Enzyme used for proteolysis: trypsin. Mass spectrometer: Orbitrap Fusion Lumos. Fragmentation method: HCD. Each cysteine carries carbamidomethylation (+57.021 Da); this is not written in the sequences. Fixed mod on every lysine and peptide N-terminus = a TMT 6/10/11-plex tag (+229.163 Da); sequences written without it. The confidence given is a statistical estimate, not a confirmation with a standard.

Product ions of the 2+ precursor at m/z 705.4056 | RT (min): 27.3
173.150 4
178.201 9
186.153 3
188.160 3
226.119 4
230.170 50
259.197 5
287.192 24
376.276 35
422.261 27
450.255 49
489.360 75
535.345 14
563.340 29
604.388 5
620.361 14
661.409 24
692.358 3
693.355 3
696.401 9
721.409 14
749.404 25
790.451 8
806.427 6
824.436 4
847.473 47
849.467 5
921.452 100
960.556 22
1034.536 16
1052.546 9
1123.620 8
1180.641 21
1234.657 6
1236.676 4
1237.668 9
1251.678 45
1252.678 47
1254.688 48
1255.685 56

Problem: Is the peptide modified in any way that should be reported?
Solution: Modifications to report: none.

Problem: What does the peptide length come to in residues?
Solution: Residues: 9.

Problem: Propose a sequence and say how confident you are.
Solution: GYIGEGDIK (0.99)

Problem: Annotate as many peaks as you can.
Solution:
230.170 tag ion
259.197 a1
287.192 b1
376.276 y1
422.261 a2
450.255 b2
489.360 y2
535.345 a3
563.340 b3
604.388 y3
620.361 b4
661.409 y4
696.401 precursor-H2O^2
721.409 a5
749.404 b5
790.451 y5
806.427 b6
847.473 y6
921.452 b7
960.556 y7
1034.536 b8
1123.620 y8